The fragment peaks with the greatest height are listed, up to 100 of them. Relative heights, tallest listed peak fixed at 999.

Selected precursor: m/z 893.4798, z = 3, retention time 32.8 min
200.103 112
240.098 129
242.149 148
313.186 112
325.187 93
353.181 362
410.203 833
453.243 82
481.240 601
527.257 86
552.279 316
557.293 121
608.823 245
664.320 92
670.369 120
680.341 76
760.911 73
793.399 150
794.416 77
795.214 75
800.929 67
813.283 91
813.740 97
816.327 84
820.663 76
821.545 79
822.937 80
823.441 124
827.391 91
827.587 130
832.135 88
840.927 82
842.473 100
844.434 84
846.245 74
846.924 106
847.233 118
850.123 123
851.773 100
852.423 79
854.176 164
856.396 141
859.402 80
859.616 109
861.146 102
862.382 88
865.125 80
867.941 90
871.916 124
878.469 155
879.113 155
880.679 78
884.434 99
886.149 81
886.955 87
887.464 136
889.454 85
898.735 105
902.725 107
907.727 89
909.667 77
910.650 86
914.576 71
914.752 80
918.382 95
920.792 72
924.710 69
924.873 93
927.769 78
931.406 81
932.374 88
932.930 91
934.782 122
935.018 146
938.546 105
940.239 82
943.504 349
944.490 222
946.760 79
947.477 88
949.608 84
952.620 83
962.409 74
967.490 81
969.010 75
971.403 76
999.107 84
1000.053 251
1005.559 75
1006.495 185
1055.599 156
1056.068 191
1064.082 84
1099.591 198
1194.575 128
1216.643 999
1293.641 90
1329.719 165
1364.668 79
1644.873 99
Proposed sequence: [-17.0265]-QQLGAAQILQSDLLPILTQHHQDK, probability 0.99
Molecular formula: C118H192N34O37 | Error: -0.4 ppm | Cleavages seen: 14 of 23 | Source protein: Protein timeless homolog (TIMELESS, Q9UNS1) | Measured neutral mass: 2677.418 Da
Assigned peaks: {"AQ internal": 200.103, "b2": 240.098, "QL internal": 242.149, "AQI internal": 313.186, "a3": 325.187, "b3": 353.181, "b4": 410.203, "a5": 453.243, "b5": 481.240, "y4": 527.257, "b6": 552.279, "y10²⁺": 608.823, "y5": 664.320, "b7": 680.341, "y14²⁺": 822.937, "y14²⁺ iso1": 823.441, "y15²⁺": 886.955, "p-H2O³⁺": 887.464, "y16²⁺": 943.504, "y17²⁺": 1000.053, "y8": 1006.495, "y18²⁺": 1064.082, "y19²⁺": 1099.591, "y10": 1216.643, "y11": 1329.719, "y14": 1644.873}

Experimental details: organism=Homo sapiens. Conditions of this sample: run type: fraction series; strain: HEK293; material: cells; fraction: 11. The peptides come from proteins digested with trypsin. Ions fragmented via HCD.